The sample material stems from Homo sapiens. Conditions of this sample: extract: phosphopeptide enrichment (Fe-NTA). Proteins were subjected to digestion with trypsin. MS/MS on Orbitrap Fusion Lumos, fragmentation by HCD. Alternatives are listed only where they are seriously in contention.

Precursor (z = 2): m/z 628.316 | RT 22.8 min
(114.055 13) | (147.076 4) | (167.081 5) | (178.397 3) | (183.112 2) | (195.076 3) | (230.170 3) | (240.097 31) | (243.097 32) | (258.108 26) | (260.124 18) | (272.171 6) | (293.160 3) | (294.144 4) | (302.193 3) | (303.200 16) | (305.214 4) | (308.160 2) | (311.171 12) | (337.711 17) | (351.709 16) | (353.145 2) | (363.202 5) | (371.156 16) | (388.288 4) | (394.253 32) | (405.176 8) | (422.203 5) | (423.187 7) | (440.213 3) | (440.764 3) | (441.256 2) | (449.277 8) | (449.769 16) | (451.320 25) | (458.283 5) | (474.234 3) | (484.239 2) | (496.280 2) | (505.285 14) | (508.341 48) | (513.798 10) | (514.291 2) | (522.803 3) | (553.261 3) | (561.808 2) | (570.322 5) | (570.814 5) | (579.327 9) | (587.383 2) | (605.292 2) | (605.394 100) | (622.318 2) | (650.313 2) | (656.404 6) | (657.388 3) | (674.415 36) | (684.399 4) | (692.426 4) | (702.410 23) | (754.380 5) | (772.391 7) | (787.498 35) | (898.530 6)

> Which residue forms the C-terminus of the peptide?
Lysine, K.

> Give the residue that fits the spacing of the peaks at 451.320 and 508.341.
Peak-to-peak difference 57.021; matches glycine (G), residue mass 57.021.

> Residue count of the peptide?
8 residues long.

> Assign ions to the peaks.
451.320	y1+ +K[TMTpro]
508.341	y2+ +G
605.394	y3+ +P
772.391	y4+ +S[Phospho]
114.055	b1+ +[Acetyl]-A
243.097	b2+ +E
371.156	b3+ +Q
484.239	b4+ +L
587.383	y3-H2O+
674.415	y4-H3PO4+
754.380	y4-H2O+
337.711	y4-H3PO4++
787.498	y5-H3PO4+
394.253	y5-H3PO4++
458.283	y6-H3PO4++
522.803	y7-H3PO4++
353.145	b3-H2O+
553.261	b5-H3PO4+
650.313	b6-H3PO4+
579.327	p-H3PO4++
240.097	EQ-H2O internal
258.108	EQ internal
305.214	cleaved tag

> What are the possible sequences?
[Acetyl]-AEQLS[Phospho]PGK[TMTpro]
Est. probability: 0.99
Not ruled out: none found

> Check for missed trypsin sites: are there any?
No, none.